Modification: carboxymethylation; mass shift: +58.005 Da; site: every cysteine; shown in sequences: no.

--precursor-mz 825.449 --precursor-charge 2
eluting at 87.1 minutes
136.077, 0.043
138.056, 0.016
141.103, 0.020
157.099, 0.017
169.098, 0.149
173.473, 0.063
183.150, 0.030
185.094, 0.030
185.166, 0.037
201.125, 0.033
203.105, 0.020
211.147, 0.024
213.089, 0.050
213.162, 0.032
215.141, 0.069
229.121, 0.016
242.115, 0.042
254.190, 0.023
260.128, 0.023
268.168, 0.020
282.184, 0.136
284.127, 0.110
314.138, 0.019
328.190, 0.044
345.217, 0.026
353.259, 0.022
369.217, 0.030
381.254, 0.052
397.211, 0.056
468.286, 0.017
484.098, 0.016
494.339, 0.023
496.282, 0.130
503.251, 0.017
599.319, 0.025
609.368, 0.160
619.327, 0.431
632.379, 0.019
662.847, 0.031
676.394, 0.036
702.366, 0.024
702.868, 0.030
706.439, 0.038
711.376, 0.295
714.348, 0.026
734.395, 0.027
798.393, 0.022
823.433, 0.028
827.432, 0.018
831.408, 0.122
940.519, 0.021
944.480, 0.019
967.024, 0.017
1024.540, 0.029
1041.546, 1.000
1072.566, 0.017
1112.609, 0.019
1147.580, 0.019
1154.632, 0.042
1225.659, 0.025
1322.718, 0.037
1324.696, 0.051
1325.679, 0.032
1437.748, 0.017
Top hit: VLDPAIPIPDPYSPR - firm
Molecular formula: C77H120N18O22; Theoretical neutral mass: 1648.8825 Da; Cleavages seen: 7 of 14; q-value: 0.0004; Order taken from the database: V1-L2, P7-I8, P9-D10, P11-R15
Peak assignments: 136.077 -> Imm-Y, 141.103 -> internal PA-CO, 157.099 -> internal SP-CO, 169.098 -> internal PA, 183.150 -> internal IP-CO, 185.094 -> internal SP, 185.166 -> a2, 201.125 -> internal LD-CO, 211.147 -> internal IP, 213.089 -> internal DP, 213.162 -> b2, 229.121 -> internal LD, 282.184 -> internal PAI, 284.127 -> internal DPA, 328.190 -> b3, 397.211 -> internal LDPA, 468.286 -> a5, 496.282 -> b5, 609.368 -> b6, 619.327 -> y5, 831.408 -> y7, 1041.546 -> y9, 1154.632 -> y10, 1225.659 -> y11, 1322.718 -> y12, 1437.748 -> y13

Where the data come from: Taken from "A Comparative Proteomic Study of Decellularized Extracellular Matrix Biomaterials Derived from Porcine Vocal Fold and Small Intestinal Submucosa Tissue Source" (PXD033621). The sample was sourced from Sus scrofa. The sample: material: small intestinal submucosa; treatment: decellularized (commercial). Digestion: trypsin. Instrument of acquisition: Orbitrap Fusion.